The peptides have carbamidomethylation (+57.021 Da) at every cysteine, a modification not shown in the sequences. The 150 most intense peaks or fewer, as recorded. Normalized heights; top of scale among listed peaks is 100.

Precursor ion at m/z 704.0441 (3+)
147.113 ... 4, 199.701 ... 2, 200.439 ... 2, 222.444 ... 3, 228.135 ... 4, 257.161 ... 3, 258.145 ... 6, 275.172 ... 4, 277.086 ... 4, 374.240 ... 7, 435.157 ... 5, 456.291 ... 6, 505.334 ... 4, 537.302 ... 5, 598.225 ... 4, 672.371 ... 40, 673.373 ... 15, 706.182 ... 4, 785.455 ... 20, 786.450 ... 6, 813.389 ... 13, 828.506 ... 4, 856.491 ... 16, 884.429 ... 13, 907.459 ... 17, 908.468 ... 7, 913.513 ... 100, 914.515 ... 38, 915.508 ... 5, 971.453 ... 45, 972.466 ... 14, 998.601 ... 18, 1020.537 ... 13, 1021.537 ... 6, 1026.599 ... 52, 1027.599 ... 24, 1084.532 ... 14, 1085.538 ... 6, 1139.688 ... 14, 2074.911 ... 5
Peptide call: RSIVSELAGLLSAM(ox)EYVQK
Reliability: 99%
Calculated mass: 2109.1140 Da
Precursor error: -1.7 ppm
Explained intensity: 96%
Backbone bonds with an ion: 13 of 18
Species: Homo sapiens
Order not fixed by the main ion series: R1-V4, S5-E6, M14-E15
Labelled peaks: 147.113: y1, 228.135: int VQ, 257.161: y2-H2O, 258.145: y2-NH3, 275.172: y2, 277.086: int M(ox)E, 374.240: y3, 435.157: int SAM(ox)E, 456.291: b4, 537.302: y4, 672.371: b6, 673.373: b6 isotope, 785.455: b7, 786.450: b7 isotope, 813.389: y6, 828.506: a8, 856.491: b8, 884.429: y7, 907.459: y8-CH4SO, 908.468: y8-CH4SO isotope, 913.513: b9, 914.515: b9 isotope, 915.508: b9 2nd isotope, 971.453: y8, 972.466: y8 isotope, 998.601: a10, 1020.537: y9-CH4SO, 1021.537: y9-CH4SO isotope, 1026.599: b10, 1027.599: b10 isotope, 1084.532: y9, 1085.538: y9 isotope, 1139.688: b11

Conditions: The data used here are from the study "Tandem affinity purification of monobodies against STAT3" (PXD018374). Organism(s): Homo sapiens. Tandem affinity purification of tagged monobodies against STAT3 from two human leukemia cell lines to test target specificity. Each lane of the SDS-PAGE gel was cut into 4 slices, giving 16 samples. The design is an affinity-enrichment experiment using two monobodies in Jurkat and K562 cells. Measured on Q Exactive.